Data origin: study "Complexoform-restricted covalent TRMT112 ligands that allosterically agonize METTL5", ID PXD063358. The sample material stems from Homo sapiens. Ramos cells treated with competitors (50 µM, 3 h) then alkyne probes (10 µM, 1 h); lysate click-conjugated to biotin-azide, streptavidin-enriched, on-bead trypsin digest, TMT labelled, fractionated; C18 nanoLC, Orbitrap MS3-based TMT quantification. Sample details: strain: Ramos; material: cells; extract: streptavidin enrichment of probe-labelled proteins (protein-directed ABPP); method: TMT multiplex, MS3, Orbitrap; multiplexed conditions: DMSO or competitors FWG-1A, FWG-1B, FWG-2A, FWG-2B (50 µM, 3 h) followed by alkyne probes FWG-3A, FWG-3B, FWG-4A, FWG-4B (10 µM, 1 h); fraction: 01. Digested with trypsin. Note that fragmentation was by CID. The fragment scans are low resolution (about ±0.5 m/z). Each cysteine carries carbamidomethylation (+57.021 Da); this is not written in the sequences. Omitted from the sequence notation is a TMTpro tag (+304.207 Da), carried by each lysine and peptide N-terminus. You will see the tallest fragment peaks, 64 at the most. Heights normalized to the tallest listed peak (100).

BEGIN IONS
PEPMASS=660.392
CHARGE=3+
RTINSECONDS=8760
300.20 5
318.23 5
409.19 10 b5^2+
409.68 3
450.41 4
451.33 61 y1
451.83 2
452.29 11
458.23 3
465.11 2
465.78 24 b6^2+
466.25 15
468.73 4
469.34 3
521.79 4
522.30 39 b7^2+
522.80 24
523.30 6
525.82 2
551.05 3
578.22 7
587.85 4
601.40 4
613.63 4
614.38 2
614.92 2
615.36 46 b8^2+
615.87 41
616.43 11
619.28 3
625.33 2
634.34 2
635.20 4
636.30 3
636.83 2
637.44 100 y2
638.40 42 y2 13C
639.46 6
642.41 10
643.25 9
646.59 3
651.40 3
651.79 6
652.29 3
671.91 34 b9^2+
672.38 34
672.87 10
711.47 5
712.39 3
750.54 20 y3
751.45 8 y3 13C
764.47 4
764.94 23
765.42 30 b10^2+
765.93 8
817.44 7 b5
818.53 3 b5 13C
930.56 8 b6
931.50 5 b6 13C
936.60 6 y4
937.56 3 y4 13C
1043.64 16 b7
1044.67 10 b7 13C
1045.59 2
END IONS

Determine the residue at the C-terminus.
Lysine, K.

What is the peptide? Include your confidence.
1. TPDQAILWLWK - 99%

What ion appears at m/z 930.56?
The peak at m/z 930.56 comes from b6, that is, the first 6 residues (TPDQAI), charge 1+.

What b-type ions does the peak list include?
b5, b6, b7, b8, b9 and b10.

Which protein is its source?
Sulfhydryl oxidase 2 (QSOX2, Q6ZRP7), residues 496 to 506.